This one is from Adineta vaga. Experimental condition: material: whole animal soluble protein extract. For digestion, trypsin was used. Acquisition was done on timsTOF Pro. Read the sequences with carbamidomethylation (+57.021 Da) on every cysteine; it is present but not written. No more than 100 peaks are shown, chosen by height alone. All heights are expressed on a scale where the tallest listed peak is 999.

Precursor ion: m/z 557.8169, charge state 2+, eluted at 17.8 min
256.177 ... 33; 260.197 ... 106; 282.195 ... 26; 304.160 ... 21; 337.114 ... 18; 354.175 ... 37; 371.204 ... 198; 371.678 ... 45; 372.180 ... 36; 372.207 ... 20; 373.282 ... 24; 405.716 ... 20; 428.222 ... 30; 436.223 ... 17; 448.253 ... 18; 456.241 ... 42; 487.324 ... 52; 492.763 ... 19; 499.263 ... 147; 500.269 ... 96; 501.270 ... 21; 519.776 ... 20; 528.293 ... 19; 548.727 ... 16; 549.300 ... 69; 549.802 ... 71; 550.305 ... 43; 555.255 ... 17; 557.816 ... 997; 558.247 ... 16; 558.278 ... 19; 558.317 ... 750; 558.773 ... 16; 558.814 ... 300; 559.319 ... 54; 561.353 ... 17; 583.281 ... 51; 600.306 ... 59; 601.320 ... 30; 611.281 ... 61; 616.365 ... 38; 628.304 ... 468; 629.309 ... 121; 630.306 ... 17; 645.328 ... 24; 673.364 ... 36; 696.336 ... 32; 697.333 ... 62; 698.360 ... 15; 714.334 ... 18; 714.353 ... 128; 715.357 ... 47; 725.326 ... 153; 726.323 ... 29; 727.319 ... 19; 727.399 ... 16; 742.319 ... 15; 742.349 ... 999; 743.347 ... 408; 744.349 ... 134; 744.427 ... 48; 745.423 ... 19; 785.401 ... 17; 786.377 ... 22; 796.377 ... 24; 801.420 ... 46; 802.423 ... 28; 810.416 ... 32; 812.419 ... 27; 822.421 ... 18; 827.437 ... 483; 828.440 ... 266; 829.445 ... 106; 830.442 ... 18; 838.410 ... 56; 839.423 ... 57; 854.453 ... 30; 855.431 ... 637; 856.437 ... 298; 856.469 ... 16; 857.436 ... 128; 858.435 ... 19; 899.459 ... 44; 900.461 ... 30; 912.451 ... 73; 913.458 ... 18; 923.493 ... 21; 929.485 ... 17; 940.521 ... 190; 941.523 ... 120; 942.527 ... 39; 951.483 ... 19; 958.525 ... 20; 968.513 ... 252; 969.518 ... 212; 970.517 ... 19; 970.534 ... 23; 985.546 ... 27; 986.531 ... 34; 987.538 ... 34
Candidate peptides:
* RVDQENLLK	very high
Chemical formula: C47H83N15O16
Theoretical neutral mass: 1113.6142 Da
Error: +4.5 ppm
Backbone bonds with an ion: 8 of 8
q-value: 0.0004
Stretches of unproven order: none
Ion assignments:
y2: 260.197
y3: 373.282
y4: 487.324
y5: 616.365
y6: 744.427
y8: 958.525
b2: 256.177
b3: 371.204
b4: 499.263
b5: 628.304
b6: 742.349
b6^2+: 371.678
b7: 855.431
b7^2+: 428.222
b8: 968.513
y6-NH3: 727.399
b3-NH3: 354.175
b5-NH3: 611.281
b6-NH3: 725.326
b7-NH3: 838.410
b8-NH3: 951.483
a5: 600.306
a6: 714.353
a7: 827.437
a8: 940.521
prec-NH3^2+: 549.300
prec^2+: 557.816
b6^2+ isotope: 372.180
b3 isotope: 372.207
b4 isotope: 500.269
b4 2nd isotope: 501.270
prec-NH3^2+ isotope: 549.802
prec-NH3^2+ 2nd isotope: 550.305
prec^2+ isotope: 558.317
prec^2+ 2nd isotope: 558.814
prec^2+ 3rd isotope: 559.319
b5 isotope: 629.309
a6 isotope: 715.357
b6-NH3 isotope: 726.323
b6 isotope: 743.347
b6 2nd isotope: 744.349
a7 isotope: 828.440
a7 2nd isotope: 829.445
a7 3rd isotope: 830.442
b7 isotope: 856.437
b7 2nd isotope: 857.436
b7 3rd isotope: 858.435
a8 isotope: 941.523
a8 2nd isotope: 942.527
b8 isotope: 969.518
b8 2nd isotope: 970.517